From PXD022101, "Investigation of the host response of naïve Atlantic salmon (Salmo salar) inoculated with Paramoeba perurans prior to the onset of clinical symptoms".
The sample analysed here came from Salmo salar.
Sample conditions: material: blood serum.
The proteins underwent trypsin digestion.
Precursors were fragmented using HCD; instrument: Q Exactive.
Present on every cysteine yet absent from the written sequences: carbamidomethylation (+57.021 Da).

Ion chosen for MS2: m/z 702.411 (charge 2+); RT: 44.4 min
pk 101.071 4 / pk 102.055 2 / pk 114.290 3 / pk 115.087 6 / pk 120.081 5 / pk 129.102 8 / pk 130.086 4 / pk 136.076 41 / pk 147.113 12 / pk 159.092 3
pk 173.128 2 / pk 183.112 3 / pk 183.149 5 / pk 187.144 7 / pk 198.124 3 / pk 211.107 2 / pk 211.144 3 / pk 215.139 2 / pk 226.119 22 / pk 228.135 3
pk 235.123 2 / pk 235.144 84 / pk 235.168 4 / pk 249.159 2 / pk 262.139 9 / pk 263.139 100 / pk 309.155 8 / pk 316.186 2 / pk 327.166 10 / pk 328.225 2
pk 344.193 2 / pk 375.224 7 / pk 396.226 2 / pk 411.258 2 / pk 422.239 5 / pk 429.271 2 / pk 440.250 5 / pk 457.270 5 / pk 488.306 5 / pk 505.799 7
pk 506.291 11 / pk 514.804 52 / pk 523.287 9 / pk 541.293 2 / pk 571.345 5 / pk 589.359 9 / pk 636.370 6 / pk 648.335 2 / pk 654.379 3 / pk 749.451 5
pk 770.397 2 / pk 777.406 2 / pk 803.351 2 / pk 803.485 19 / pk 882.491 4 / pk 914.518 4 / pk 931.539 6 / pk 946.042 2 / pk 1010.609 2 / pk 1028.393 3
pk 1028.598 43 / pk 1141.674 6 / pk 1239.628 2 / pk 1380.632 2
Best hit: VYLPQTITILDK (prob. 99%)
PTMs: none
Formula: C66H110N14O19
Calculated monoisotopic mass: 1402.8072 Da
Order not shown by the fragments: V1-Y2, T6-I7
Identified fragments: 101.071 imm. Q, 129.102 y1-H2O, 130.086 y1-NH3, 136.076 imm. Y, 147.113 y1, 183.149 int LP-CO, 187.144 int TI-CO, 198.124 int PQ-CO, 211.144 int LP, 215.139 int TI, 226.119 int PQ, 235.144 a2, 262.139 y2, 263.139 b2, 309.155 int PQT-H2O, 316.186 int TIT, 327.166 int PQT, 328.225 int ITI, 375.224 y3, 429.271 int TITI, 440.250 int LPQT, 457.270 y8-H2O++, 488.306 y4, 505.799 y9-H2O++, 506.291 y9-NH3++, 514.804 y9++, 571.345 y10++, 589.359 y5, 654.379 int PQTITI, 803.485 y7, 914.518 y8-NH3, 931.539 y8, 1028.598 y9, 1141.674 y10